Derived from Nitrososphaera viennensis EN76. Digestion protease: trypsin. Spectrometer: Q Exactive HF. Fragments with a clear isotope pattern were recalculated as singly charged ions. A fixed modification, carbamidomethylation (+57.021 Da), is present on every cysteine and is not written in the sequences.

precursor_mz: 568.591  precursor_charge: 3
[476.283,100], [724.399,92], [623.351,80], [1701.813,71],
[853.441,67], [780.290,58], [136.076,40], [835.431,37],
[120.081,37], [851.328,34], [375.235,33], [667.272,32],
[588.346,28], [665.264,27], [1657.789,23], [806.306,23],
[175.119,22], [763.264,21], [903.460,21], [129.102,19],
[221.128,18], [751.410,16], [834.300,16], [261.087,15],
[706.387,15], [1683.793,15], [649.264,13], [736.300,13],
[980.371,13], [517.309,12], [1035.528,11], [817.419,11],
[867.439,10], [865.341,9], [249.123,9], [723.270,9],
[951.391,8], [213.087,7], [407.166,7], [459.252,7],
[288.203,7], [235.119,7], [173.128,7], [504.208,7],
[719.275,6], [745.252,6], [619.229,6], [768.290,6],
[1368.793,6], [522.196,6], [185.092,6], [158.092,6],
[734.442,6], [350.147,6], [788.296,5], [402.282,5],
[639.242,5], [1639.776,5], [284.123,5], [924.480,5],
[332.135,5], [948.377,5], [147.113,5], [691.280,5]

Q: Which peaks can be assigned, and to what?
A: y1 (175.12), y2 (288.20), y3 (375.24), y4 (476.28), y5 (623.35), y6 (724.40), y7 (853.44), y8 (924.48), b2 (213.09), b3 (350.15), b4 (407.17), b5 (522.20), b7 (723.27), b8 (780.29), b9 (851.33), b10 (980.37), y1-NH3 (158.09), y4-NH3 (459.25), y6-H2O (706.39), y7-H2O (835.43), b3-H2O (332.14), b8-NH3 (763.26), b9-NH3 (834.30), a2 (185.09), int. TF-CO (221.13), int. PH (235.12), int. TF (249.12), Imm-F (120.08)

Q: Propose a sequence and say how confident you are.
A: DPHGDSNGAETFTSIR, probability 99%

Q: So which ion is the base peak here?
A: m/z 476.283 is y4: the last 4 residues (TSIR), charge 1+.

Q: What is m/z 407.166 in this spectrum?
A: The signal at m/z 407.166 corresponds to b4, namely the first 4 residues (DPHG), charge 1+.

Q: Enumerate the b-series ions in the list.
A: b2, b3, b4, b5, b7, b8, b9 and b10.